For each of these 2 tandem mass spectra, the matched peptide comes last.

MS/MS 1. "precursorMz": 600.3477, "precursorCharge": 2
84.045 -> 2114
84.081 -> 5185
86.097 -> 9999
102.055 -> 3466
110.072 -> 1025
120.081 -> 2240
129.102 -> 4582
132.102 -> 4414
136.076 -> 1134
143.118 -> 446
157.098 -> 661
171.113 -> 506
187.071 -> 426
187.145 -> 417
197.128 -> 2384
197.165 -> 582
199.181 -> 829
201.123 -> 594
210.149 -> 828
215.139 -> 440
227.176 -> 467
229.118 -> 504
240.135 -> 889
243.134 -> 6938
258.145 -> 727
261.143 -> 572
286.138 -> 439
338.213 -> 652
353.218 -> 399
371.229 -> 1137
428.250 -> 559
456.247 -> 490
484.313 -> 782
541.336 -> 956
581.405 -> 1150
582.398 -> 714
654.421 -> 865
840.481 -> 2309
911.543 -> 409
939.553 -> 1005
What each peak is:
y1 +L 132.10
y2 +E 261.14
b2 +KE 258.15
b3 +I 371.23
b4 +I 484.31
b5 +G 541.34
b6 +L 654.42
b8 +EG 840.48
b9 +V 939.55
y2-H2O 243.13
b2-H2O 240.14
b3-H2O 353.22
internal-GV-CO 129.10
internal-IG-CO 143.12
internal-GV 157.10
internal-IG 171.11
internal-EG 187.07
internal-II-CO 199.18
internal-VE-CO 201.12
internal-II 227.18
internal-VE 229.12
internal-EGV 286.14
imm(E-H2O) 84.05
imm(K-NH3) 84.08
imm(L/I) 86.10
imm(E) 102.06
Rank 1: KEIIGLEGVEL (99%)

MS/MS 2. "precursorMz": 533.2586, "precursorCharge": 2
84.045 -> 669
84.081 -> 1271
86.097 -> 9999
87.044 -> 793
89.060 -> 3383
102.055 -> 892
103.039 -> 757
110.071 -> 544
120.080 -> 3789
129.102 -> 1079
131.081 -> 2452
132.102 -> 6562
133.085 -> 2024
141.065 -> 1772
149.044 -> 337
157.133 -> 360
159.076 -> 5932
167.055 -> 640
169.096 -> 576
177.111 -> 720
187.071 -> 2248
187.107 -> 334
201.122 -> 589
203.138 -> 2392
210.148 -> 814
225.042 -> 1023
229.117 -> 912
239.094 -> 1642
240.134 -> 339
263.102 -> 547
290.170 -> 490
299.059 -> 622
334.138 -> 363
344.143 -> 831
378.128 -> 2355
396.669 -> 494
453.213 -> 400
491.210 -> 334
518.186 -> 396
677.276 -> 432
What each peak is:
y1 +L 132.10
y2 +A 203.14
y3 +S 290.17
b2 +GE 187.07
b3 +F 334.14
b6 +DDL 677.28
a2 159.08
internal-VS-H2O 169.10
internal-VS 187.11
internal-DL-CO 201.12
internal-DL 229.12
internal-FD 263.10
internal-DDL 344.14
internal-FDD 378.13
internal-FDDL 491.21
imm(E-H2O) 84.05
imm(L/I) 86.10
imm(E) 102.06
imm(F) 120.08
Rank 1: GEFDDLVSAL (99%)

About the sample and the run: Biological source: Homo sapiens. There was no protease digestion in this experiment. What were the spectra measured on? Q Exactive HF.